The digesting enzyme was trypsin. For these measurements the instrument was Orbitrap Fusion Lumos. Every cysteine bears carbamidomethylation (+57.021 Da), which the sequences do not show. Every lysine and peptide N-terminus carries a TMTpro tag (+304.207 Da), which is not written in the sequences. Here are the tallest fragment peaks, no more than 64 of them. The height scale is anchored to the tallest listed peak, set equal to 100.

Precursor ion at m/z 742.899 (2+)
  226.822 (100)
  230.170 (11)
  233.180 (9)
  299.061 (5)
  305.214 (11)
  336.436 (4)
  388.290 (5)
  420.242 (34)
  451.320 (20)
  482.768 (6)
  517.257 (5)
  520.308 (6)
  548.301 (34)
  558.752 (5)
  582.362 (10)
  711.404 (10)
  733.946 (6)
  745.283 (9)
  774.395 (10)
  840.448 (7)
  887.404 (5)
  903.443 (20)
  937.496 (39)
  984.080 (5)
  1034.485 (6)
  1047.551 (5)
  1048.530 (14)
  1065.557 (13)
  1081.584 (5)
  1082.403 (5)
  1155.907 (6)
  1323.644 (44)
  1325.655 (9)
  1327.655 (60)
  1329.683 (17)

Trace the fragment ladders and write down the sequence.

Precursor neutral mass is 1483.783 Da (m/z 742.899, charge state 2+).

y-ion series, C-terminus onward, starting at 19.018 (water plus a proton):
y1 451.320: +432.302 = K(+304.21)
y2 582.362: +131.042 = M
y3 711.404: +129.042 = E
y4 840.448: +129.044 = E
y5 937.496: +97.048 = P
y6 1065.557: +128.061 = Q
Taking the last y ion from MH+ leaves 419.23 = D with the terminal +304.21

b ladder (N-terminus first), start = proton (1.007):
b1 420.242: +419.235 = D with the terminal +304.21
b2 548.301: +128.059 = Q
b4 774.395: +226.094 = maybe E + P; order not shown
b5 903.443: +129.048 = E
b6 1034.485: +131.042 = M
What remains between the final b ion and the whole peptide (MH+, less water)? 432.30 = K(+304.21)

Record: peptide DQPEEMK, matched; mass 1483.784 Da, calculated.

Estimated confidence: 99%
Interpreted peaks: 305.21 cleaved tag; 420.24 b1+; 451.32 y1+; 520.31 a2+; 548.30 b2+; 582.36 y2+; 711.40 y3+; 774.40 b4+; 840.45 y4+; 903.44 b5+; 937.50 y5+; 1034.49 b6+; 1047.55 y6-H2O+; 1048.53 y6-NH3+; 1065.56 y6+